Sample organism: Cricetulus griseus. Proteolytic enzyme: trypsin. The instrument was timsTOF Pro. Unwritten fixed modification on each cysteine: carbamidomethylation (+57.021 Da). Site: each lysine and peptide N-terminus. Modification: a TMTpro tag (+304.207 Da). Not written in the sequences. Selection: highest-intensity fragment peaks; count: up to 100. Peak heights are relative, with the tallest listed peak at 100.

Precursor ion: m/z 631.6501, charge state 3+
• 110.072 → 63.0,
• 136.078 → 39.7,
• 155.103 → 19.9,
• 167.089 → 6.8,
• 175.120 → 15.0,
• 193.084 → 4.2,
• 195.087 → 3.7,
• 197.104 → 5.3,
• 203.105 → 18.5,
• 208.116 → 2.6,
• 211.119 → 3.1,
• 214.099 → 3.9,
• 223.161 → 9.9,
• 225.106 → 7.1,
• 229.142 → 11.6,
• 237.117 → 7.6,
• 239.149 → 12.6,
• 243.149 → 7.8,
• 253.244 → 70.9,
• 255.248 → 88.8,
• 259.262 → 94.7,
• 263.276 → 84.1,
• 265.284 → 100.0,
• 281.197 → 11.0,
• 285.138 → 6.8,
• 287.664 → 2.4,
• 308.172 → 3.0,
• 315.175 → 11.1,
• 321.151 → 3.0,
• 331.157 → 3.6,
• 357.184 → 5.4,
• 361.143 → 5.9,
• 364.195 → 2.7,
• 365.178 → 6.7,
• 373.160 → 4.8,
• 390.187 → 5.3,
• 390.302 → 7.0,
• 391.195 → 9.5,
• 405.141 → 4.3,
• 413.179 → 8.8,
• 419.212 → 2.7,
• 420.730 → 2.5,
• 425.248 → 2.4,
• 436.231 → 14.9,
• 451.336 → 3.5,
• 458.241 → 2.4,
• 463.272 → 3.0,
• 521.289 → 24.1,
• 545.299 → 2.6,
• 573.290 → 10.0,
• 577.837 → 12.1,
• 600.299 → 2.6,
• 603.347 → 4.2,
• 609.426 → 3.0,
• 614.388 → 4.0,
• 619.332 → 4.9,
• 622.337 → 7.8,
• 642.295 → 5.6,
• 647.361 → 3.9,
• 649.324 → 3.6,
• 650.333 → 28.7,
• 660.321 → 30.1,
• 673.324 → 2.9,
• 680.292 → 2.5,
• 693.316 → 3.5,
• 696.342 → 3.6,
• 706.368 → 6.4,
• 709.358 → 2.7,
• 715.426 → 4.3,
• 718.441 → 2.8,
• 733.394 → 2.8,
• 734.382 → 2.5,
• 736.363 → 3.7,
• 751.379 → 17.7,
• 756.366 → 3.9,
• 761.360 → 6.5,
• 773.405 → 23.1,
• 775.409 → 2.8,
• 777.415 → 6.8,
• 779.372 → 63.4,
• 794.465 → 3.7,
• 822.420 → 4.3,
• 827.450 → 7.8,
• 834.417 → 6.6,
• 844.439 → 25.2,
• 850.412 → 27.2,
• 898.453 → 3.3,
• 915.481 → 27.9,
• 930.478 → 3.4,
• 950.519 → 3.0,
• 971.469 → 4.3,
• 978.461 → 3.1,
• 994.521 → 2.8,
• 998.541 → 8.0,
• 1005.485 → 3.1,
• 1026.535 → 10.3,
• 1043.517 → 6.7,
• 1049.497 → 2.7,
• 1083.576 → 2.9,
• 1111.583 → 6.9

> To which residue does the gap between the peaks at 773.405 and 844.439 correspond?
Observed 71.034, residue mass 71.037, matched to alanine (A).

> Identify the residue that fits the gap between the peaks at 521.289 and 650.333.
A difference of 129.044 is observed; it matches glutamate (E), residue mass 129.043.

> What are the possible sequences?
SEEEAQAALSHFNR 99%

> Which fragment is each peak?
175.120 y1+ +R; 436.231 y3+ +FN; 573.290 y4+ +H; 660.321 y5+ +S; 773.405 y6+ +L; 844.439 y7+ +A; 915.481 y8+ +A; 458.241 y8++; 521.289 b2+ +SE; 650.333 b3+ +E; 779.372 b4+ +E; 850.412 b5+ +A; 978.461 b6+ +Q; 1049.497 b7+ +A; 898.453 y8-NH3+; 761.360 b4-H2O+; 622.337 a3+; 751.379 a4+; 822.420 a5+; 110.072 Imm-H

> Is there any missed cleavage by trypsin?
Zero missed sites.

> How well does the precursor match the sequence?
Theory gives m/z 631.6522; the error is then -3.4 ppm.

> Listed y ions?
y1, y3, y4, y5, y6, y7 and y8.